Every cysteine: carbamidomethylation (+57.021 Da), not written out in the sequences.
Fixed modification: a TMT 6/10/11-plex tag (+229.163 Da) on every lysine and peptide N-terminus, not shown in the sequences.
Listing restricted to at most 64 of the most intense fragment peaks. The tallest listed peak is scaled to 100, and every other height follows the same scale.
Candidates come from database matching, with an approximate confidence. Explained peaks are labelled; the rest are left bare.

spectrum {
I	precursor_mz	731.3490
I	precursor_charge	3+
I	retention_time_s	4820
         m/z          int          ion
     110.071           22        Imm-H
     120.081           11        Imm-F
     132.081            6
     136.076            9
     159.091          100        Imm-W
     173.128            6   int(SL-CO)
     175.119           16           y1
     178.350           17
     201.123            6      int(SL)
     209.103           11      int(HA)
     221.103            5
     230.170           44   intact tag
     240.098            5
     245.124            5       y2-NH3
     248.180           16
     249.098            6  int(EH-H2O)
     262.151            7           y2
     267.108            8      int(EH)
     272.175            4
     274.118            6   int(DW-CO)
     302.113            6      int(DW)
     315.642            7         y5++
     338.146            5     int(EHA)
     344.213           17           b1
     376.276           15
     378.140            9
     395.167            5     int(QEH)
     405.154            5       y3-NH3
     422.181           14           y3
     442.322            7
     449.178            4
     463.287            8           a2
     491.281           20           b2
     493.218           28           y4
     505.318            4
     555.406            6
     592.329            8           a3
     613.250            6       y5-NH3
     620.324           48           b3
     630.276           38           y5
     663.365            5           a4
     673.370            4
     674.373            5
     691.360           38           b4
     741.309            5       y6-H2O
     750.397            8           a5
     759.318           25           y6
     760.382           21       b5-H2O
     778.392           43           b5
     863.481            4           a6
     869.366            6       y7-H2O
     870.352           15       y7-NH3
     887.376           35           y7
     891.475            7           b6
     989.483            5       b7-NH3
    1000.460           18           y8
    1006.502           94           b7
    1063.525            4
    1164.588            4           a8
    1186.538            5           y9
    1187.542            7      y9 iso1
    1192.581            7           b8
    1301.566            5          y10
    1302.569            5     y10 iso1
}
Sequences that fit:
* NFEASLDWLQEHACSR (confidence 99%)
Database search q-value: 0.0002
Stretches of unproven order: none

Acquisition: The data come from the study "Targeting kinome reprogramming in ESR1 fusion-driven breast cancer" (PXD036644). Species in the dataset: Homo sapiens and Mus musculus. Sample details: material: patient-derived xenograft tumor; clinical group: ER-positive breast cancer; fraction: 04. Protease used: trypsin. Fragmentation was carried out by HCD, with LTQ Orbitrap as the instrument.